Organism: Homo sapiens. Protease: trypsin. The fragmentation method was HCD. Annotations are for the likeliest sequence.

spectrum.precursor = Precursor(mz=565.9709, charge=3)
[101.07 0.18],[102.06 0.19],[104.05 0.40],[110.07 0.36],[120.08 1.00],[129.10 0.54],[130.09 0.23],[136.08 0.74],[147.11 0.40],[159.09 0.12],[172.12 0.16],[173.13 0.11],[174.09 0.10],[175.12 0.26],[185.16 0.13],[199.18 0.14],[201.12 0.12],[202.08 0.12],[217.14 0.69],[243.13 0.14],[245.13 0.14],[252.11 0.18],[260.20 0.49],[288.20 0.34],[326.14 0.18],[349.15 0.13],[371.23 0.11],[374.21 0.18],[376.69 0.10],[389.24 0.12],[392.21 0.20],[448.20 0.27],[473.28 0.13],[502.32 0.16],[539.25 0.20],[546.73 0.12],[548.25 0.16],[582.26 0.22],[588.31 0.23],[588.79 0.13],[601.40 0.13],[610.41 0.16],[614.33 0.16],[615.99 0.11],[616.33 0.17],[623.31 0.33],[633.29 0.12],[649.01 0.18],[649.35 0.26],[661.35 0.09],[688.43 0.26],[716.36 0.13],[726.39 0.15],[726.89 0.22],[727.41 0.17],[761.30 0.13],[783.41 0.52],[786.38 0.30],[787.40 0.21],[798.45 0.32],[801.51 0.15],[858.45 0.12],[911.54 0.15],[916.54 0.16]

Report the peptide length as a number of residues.
14 residues long.

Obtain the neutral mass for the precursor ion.
The calculation (m/z − 1.00728) × 3 returns 1694.891 Da.

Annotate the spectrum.
102.06 is Imm-E | 104.05 is Imm-M | 110.07 is Imm-H | 120.08 is Imm-F | 129.10 is y1-H2O | 130.09 is y1-NH3 | 147.11 is y1 | 173.13 is internal LS-CO | 201.12 is internal LS | 217.14 is a2 | 243.13 is internal IE | 245.13 is b2 | 252.11 is internal HN | 260.20 is y2 | 371.23 is y3-H2O | 389.24 is y3 | 448.20 is b7++ | 502.32 is y4 | 539.25 is b9-H2O++ | 548.25 is b9++ | 588.79 is b10-H2O++ | 601.40 is y5 | 633.29 is b5 | 649.35 is y11-NH3++ | 688.43 is y6 | 726.39 is y12++ | 726.89 is y12++ isotope | 801.51 is y7 | 916.54 is y8

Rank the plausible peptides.
MLHNHFDLSVIELK (99%)